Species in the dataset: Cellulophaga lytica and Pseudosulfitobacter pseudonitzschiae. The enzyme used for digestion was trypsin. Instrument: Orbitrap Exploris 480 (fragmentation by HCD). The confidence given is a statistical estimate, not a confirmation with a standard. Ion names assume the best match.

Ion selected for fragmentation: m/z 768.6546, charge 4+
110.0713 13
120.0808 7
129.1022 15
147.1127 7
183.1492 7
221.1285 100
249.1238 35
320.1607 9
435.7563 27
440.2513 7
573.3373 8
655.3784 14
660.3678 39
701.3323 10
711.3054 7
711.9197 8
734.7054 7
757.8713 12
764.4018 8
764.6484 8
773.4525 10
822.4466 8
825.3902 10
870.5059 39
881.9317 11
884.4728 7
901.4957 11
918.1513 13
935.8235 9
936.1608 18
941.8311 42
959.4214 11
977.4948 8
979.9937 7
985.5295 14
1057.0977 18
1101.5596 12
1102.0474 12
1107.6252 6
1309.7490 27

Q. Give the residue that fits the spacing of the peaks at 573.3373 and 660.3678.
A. The spacing comes out at 87.0305. That corresponds to serine (S), residue mass 87.0320.

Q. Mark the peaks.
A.
- 221.1285: a2
- 941.8311: y26+++
- 660.3678: y6
- 870.5059: y8
- 249.1238: b2
- 435.7563: y8++
- 1309.7490: y12
- 1057.0977: y19++
- 129.1022: y1-H2O
- 655.3784: y12++
- 985.5295: y9
- 110.0713: immonium H
- 918.1513: y25+++
- 1101.5596: b20++
- 901.4957: y16++
- 881.9317: b16++
- 959.4214: b9
- 825.3902: b15++
- 773.4525: y7
- 320.1607: b3
- 764.4018: precursor-NH3++++
- 711.9197: y13++
- 573.3373: y5
- 764.6484: precursor-NH3++++ iso1
- 822.4466: y22+++
- 120.0808: immonium F
- 440.2513: internal PVKD
- 884.4728: y24+++
- 147.1127: y1
- 734.7054: b20+++
- 979.9937: b18++
- 1107.6252: y20++

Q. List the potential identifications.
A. TFATADHNTPTINQHLPVKDPLSANQLK
Certainty: 0.99

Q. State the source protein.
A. 3-isopropylmalate dehydratase (Celly_2759, F0RAZ9, Cellulophaga lytica), residues 56 to 83.

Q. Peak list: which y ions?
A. y1, y5, y6, y7, y8, y9, y12, y13, y16, y19, y20, y22, y24, y25 and y26.